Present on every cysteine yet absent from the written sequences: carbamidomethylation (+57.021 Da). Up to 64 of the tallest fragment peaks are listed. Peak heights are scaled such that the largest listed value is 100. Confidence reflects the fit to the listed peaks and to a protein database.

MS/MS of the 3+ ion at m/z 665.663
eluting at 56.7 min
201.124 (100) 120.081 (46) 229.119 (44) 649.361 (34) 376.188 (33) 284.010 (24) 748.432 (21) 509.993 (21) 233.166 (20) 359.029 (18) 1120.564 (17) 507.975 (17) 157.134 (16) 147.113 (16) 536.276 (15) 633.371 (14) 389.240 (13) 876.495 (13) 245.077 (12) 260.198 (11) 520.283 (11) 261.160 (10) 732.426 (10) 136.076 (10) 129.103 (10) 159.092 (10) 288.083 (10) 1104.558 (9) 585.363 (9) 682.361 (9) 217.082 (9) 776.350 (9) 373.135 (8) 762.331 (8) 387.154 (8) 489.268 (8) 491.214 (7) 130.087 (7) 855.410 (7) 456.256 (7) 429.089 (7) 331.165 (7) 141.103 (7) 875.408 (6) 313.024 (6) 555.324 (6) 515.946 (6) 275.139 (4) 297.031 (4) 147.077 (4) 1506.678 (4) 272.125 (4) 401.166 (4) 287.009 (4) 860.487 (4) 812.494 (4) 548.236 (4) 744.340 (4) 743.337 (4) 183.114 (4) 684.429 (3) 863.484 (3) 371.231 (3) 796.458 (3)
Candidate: DIFLDDGVDEQVLM(ox)ELK (99%)
Mods: oxidation on M14; Chemical formula: C87H139N19O32S; Calculated mass: 1993.9554 Da; Intensity explained: 65%; Bonds covered: 12 of 16; Residues the ladder does not order: D1-I2, D5-G7, D9-E10
Assignments: 120.081 [imm F], 129.103 [y1-18], 130.087 [y1-17], 147.113 [y1], 201.124 [a2], 217.082 [internal DE-28], 229.119 [b2], 233.166 [internal IF-28], 245.077 [internal DE], 260.198 [y2], 261.160 [internal IF], 272.125 [internal DGV], 288.083 [internal DDG], 371.231 [y3-18], 373.135 [internal DEQ], 376.188 [b3], 387.154 [internal DDGV], 389.240 [y3], 401.166 [internal LDDG], 489.268 [b4], 491.214 [internal FLDD], 536.276 [y4], 585.363 [y5-64], 649.361 [y5], 684.429 [y6-64], 748.432 [y6], 776.350 [b7], 812.494 [y7-64], 875.408 [b8], 876.495 [y7], 1120.564 [y9]

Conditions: Organism: Homo sapiens. Peptides were produced with trypsin as the protease. Fragmented using HCD.